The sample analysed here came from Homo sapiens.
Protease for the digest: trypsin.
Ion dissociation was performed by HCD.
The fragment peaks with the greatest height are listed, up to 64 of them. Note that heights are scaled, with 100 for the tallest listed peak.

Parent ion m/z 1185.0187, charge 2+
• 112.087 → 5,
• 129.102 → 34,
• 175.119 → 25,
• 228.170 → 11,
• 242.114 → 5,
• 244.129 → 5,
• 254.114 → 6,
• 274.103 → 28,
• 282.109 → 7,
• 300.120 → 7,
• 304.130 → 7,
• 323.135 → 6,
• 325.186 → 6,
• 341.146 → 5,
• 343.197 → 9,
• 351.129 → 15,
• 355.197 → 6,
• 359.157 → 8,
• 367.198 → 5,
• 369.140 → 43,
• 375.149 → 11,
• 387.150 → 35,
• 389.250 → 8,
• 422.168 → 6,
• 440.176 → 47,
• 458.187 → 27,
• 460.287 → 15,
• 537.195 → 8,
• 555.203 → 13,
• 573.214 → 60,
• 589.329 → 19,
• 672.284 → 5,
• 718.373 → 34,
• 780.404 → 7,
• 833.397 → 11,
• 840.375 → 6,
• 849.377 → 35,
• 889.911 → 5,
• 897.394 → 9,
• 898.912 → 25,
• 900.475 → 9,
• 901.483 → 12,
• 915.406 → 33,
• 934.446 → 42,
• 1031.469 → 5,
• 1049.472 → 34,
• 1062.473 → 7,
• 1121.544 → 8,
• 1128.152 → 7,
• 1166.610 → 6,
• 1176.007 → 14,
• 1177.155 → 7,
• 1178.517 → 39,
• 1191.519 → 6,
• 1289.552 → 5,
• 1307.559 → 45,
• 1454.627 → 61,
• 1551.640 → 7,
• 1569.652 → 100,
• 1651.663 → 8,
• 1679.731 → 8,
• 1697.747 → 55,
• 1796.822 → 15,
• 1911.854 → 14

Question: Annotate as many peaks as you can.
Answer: 175.119 is y1 +R; 389.250 is y3 +TL; 460.287 is y4 +A; 589.329 is y5 +E; 718.373 is y6 +E; 833.397 is y7 +D; 934.446 is y8 +T; 1049.472 is y9 +D; 1178.517 is y10 +E; 1307.559 is y11 +E; 1454.627 is y12 +F; 1569.652 is y13 +D; 1697.747 is y14 +K; 849.377 is y14^2; 1796.822 is y15 +V; 898.912 is y15^2; 1911.854 is y16 +D; 300.120 is b3 +[-17.0265]-QST; 387.150 is b4 +S; 458.187 is b5 +A; 573.214 is b6 +D; 672.284 is b7 +V; 915.406 is b9 +KD; 1062.473 is b10 +F; 1191.519 is b11 +E; 1651.663 is b15; 1031.469 is y9-18; 1289.552 is y11-18; 1551.640 is y13-18; 1679.731 is y14-18; 840.375 is y14-18^2; 889.911 is y15-18^2; 282.109 is b3-18; 369.140 is b4-18; 440.176 is b5-18; 555.203 is b6-18; 897.394 is b9-18; 359.157 is a4; 1176.007 is prec-18^2; 228.170 is int VK; 244.129 is int KD; 274.103 is int SAD; 343.197 is int DVK; 375.149 is int TSAD; 112.087 is Imm-R-17

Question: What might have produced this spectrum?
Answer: [-17.0265]-QSTSADVKDFEEDTDEEATLR
How sure: very high, 99%